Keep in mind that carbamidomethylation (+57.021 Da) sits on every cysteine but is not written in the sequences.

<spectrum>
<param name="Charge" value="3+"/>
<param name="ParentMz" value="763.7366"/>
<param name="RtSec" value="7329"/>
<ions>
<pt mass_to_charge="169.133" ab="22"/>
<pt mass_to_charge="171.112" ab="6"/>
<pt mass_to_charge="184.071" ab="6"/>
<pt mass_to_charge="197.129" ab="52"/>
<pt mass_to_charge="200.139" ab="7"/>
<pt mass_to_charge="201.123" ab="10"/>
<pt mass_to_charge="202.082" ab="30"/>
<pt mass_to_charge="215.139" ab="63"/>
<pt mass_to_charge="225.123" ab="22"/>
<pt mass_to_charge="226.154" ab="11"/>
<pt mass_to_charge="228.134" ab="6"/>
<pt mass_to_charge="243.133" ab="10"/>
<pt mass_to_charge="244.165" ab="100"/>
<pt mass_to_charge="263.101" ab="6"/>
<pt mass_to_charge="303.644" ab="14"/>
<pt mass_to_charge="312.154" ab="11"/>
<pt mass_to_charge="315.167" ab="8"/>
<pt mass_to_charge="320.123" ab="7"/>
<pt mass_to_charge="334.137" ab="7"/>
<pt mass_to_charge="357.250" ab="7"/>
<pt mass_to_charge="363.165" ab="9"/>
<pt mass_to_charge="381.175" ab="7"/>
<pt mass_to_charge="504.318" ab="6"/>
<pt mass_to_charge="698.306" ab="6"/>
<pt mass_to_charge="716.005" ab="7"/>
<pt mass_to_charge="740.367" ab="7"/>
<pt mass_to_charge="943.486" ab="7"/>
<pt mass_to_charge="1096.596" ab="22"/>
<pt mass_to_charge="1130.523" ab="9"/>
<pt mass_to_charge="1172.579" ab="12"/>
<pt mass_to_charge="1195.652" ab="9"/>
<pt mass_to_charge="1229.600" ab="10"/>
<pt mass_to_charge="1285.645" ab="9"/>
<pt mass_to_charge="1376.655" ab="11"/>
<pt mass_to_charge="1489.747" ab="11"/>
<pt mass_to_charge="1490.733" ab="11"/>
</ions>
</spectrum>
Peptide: ELSNLGFDAFVNEHLVFIPK, 90%
Modifications: none
Molecular formula: C108H161N25O30
Backbone bonds with an ion: 5 of 19
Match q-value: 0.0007
Protein's organism: Streptococcus mutans
Precursor neutral mass: 2288.188 Da
Stretches of unproven order: E1-L2, S3-V11, N12-V16, P19-K20
Ions assigned: 244.17 is y2; 357.25 is y3; 504.32 is y4; 1096.60 is y9; 243.13 is b2; 226.15 is y2-H2O; 225.12 is b2-H2O; 312.15 is b3-H2O; 215.14 is a2; 171.11 is internal-LG; 184.07 is internal-SN-H2O; 200.14 is internal-NL-CO; 201.12 is internal-LS; 202.08 is internal-SN; 228.13 is internal-NL; 263.10 is internal-FD; 315.17 is internal-LSN; 320.12 is internal-GFD; 334.14 is internal-FDA

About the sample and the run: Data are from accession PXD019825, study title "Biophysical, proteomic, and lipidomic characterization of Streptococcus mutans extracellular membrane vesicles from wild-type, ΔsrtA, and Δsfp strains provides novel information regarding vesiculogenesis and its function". The sample derives from Streptococcus mutans serotype C. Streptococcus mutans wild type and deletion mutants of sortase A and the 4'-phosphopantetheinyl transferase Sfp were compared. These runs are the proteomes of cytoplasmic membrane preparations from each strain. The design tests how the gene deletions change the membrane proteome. Conditions of this sample: material: cytoplasmic membrane; medium: Terleckyj defined medium; genotype: sfp deletion. Proteins were cut into peptides with trypsin. The spectra were recorded on Q Exactive HF.